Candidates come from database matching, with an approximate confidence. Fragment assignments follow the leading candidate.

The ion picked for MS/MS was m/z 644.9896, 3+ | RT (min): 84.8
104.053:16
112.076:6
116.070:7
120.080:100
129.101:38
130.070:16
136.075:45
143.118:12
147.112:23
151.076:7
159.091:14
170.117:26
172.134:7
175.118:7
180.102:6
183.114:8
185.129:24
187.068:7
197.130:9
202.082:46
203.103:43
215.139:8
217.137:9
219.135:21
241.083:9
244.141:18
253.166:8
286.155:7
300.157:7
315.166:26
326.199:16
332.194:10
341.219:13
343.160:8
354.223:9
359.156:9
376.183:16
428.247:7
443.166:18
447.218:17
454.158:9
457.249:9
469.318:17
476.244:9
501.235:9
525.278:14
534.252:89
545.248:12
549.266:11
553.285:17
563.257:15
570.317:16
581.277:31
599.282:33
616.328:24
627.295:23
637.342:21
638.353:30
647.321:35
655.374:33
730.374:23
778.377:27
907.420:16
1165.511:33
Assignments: 147.112 (y1+), 376.183 (y3+), 447.218 (y4+), 534.252 (y5+), 778.377 (y7+), 907.420 (y8+), 1165.511 (y10+), 202.082 (b2+), 315.166 (b3+), 428.247 (b4+), 655.374 (b6+), 129.101 (y1-H2O+), 359.156 (y3-NH3+), 638.353 (b6-NH3+), 341.219 (int NIL), 104.053 (imm(M))
Peptide candidates:
  SNILNLIEEEMLSANDK (confidence 99%)
Modified residues: none
Calculated mass: 1931.9510 Da
Precursor error: -2.1 ppm
Residues whose order the peaks leave open: S1-N2, N5-L6, M11-L12, N15-D16

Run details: Cleaved with trypsin.